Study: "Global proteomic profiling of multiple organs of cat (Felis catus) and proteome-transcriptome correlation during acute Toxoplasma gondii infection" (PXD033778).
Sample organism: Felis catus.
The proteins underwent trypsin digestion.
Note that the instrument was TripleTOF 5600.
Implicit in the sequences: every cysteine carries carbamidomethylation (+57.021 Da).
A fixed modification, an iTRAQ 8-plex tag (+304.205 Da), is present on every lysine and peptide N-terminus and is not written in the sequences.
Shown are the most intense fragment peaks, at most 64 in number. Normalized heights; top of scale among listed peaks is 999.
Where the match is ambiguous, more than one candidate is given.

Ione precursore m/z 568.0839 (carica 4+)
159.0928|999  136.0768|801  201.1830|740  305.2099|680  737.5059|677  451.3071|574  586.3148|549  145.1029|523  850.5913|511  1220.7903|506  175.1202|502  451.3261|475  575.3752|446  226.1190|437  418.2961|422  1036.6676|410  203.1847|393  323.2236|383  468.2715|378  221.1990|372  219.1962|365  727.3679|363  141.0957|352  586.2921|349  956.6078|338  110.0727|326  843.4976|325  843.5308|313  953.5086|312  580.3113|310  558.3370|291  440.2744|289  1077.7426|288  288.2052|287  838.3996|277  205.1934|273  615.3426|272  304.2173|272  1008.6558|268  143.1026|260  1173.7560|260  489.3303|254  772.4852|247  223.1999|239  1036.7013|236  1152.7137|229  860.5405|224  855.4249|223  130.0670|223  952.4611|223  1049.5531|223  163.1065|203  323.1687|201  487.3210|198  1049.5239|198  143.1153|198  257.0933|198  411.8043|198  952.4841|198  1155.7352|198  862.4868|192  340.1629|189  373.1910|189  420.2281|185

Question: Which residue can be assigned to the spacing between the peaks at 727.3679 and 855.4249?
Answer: Spacing 128.0570 -> glutamine (Q), residue mass 128.0586.

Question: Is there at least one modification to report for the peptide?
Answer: No, none to report.

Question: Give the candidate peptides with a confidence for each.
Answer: KIWLAPPQFYEIR [0.99]

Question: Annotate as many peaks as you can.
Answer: y1 = 175.1202, y2 = 288.2052, y4 = 580.3113, y5 = 727.3679, y6 = 855.4249, y7 = 952.4841, y8 = 1049.5531, b1 = 737.5059, b2 = 850.5913, b3 = 1036.6676, b4++ = 575.3752, b5 = 1220.7903, y6-NH3 = 838.3996, a3 = 1008.6558, int PPQ = 323.1687, immonium Y = 136.0768, immonium W = 159.0928, whole tag = 305.2099

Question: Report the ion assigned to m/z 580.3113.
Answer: The ion y4 gives the peak at m/z 580.3113; it corresponds to the last 4 residues (YEIR), charge 1+.

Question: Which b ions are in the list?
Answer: b1, b2, b3, b4 and b5.

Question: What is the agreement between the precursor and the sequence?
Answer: Error -7.9 ppm vs. calculated m/z 568.0884.